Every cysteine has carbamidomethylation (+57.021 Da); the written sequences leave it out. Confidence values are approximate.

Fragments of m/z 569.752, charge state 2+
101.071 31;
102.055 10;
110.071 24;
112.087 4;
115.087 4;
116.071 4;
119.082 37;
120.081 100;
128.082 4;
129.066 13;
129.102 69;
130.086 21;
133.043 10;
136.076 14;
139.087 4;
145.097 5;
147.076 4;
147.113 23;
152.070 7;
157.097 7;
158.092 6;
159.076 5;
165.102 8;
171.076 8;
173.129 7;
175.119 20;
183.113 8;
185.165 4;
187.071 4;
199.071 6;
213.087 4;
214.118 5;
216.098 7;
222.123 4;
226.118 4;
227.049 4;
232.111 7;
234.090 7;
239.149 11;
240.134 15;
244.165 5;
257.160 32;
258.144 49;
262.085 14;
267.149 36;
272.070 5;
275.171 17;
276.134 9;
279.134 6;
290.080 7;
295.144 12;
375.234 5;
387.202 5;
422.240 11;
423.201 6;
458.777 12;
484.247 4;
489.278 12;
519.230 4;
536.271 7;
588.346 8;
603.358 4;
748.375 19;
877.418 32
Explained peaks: 175.12: y(1) +R, 375.23: y(3) +TV, 489.28: y(4) +N, 588.35: y(5) +V, 748.38: y(6) +C, 877.42: y(7) +E, 519.23: y(8)^2+ +C, 262.09: b(2) +TC, 158.09: y(1)-NH3, 257.16: y(2)-NH3, 234.09: a(2), 102.06: E immonium, 112.09: R-NH3 immonium, 133.04: C(cam) immonium
Top candidate: TCECVNTVR
Probability correct: 0.99
Competing matches: none found
Chemical formula: C43H75N15O17S2
Intensity explained: 21%
Bonds covered: 7 of 8
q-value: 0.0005
Neutral mass: 1137.489 Da

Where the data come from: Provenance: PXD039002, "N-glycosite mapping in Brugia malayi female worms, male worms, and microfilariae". The sample analysed here came from Brugia malayi. Digest: trypsin. The measurements used Q Exactive as the mass spectrometer and HCD for fragmentation.